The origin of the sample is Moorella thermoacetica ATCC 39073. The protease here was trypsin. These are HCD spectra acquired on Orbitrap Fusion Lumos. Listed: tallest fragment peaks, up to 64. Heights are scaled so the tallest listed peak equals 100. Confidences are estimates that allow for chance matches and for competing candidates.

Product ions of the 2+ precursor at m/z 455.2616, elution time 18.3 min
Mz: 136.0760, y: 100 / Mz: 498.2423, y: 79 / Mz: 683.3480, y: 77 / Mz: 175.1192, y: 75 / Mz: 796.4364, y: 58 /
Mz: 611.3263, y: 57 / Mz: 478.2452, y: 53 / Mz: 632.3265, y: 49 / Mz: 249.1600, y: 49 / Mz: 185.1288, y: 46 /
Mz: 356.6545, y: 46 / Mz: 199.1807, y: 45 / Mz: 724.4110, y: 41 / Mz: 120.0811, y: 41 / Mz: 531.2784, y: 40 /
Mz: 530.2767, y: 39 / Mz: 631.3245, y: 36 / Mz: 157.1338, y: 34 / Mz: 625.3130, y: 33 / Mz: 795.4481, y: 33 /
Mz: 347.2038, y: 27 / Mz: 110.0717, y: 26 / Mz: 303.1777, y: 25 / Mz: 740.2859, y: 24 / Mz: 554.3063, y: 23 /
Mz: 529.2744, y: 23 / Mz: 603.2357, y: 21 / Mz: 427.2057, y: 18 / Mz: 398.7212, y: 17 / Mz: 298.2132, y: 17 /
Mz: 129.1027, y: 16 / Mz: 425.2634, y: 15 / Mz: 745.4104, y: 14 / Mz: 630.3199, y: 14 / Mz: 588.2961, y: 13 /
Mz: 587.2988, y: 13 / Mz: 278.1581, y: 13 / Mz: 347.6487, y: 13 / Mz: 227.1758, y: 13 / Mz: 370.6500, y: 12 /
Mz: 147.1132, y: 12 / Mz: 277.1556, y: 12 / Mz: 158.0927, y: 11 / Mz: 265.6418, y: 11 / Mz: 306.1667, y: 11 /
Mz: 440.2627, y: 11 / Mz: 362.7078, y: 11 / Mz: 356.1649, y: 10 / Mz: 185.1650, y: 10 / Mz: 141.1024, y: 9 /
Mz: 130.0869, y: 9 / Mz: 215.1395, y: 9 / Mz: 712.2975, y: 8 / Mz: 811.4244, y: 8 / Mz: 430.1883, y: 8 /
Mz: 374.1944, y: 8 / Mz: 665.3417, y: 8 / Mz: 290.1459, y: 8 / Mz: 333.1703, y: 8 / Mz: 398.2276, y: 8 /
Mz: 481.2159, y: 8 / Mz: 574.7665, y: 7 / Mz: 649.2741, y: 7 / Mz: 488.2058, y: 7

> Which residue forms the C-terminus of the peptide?
R, arginine.

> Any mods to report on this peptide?
None to report.

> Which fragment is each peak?
175.1192 [y1 +R] | 425.2634 [y3 +HL] | 554.3063 [y4 +E] | 683.3480 [y5 +E] | 796.4364 [y6 +L] | 398.7212 [y6++] | 227.1758 [b2 +IL] | 158.0927 [y1-NH3] | 665.3417 [y5-H2O] | 333.1703 [y5-H2O++] | 199.1807 [a2] | 110.0717 [imm(H)]

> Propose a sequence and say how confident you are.
ILEEHLR
Conf.: secure, 99%
Also possible: nothing close
Another precursor seems to contribute: IALIAHDR, charge 2, m/z 454.77; its peaks: 185.1288 [b2] | 290.1459 [y2] | 298.2132 [b3] | 427.2057 [y3] | 498.2423 [y4] | 611.3263 [y5] | 724.4110 [y6] | 795.4481 [y7]